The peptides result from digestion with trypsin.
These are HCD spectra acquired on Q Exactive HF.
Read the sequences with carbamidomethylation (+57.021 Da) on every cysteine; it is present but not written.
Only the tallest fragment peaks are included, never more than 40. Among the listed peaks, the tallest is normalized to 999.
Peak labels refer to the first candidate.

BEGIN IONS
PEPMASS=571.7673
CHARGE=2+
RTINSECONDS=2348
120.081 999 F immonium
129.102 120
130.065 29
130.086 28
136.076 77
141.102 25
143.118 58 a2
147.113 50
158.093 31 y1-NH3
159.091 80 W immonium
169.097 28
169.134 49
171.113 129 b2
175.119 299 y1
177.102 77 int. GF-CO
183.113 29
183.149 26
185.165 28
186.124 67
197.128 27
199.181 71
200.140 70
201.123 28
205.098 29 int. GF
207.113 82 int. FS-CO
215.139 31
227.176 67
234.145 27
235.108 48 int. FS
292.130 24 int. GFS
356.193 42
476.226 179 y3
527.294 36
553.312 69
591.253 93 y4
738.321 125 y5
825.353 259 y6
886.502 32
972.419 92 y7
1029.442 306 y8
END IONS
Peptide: IGFSFDWDR
Certainty: 99%
Calculated mass: 1141.5193 Da
Precursor error: +0.7 ppm
Intensity explained: 73%
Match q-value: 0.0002
Observed mass: 1141.520 Da